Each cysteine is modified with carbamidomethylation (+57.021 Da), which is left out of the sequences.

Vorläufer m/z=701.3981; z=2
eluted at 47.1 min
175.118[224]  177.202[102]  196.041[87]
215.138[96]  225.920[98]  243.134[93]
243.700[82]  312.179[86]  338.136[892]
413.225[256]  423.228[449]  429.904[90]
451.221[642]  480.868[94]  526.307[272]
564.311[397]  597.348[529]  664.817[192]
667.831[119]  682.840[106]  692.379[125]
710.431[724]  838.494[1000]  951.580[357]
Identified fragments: 175.118 is y1; 215.138 is internal LT; 243.134 is internal EL; 312.179 is y2; 338.136 is b3; 413.225 is y3; 423.228 is a4; 451.221 is b4; 526.307 is y4; 564.311 is b5; 597.348 is y5; 692.379 is prec-H2O^2+; 710.431 is y6; 838.494 is y7; 951.580 is y8
Ranked matches:
  [Gln->pyro-Glu]-QPELLQLALTHR - 99%
Mods: cyclisation to pyroglutamate on the N-terminus | Calculated monoisotopic mass: 1400.7776 Da | Error: +2.9 ppm | Matched intensity: 86% | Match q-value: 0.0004

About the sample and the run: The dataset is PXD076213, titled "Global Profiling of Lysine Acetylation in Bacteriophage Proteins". The protease here was trypsin. Data were collected with HCD fragmentation on Q Exactive HF.